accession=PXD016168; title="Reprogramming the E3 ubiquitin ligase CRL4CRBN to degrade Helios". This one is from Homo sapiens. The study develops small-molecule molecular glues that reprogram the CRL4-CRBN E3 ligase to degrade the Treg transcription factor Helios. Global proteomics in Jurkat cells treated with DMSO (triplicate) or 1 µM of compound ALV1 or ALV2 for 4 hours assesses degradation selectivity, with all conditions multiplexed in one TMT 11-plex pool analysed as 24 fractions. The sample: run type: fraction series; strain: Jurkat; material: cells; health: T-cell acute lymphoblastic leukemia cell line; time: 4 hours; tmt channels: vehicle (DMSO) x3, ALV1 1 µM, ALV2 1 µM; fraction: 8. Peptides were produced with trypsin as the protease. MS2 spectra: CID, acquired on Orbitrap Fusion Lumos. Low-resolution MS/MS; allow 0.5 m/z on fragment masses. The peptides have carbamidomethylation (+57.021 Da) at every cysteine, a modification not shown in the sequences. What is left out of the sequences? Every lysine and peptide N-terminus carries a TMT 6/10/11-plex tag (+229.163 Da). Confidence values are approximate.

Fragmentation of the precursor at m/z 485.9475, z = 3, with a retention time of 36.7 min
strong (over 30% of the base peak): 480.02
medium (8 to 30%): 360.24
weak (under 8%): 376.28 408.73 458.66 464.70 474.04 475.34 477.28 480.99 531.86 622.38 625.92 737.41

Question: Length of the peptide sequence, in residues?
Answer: Number of residues: 9.

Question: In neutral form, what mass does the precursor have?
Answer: 1454.821 Da [(m/z − 1.00728) × 3].

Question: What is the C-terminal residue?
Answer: K (lysine).

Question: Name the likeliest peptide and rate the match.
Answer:
1. EPPPSPM[Oxidation]VK	confident, 98%

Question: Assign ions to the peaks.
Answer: 480.02 -> prec-H2O 3+, 360.24 -> y4 2+ or b5-H2O 2+, 408.73 -> b6-H2O 2+, 737.41 -> b5, 622.38 -> y3

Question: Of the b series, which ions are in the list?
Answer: b5.

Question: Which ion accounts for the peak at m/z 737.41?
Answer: mz=737.41; ion=b5; description=the first 5 residues (EPPPS), charge 1+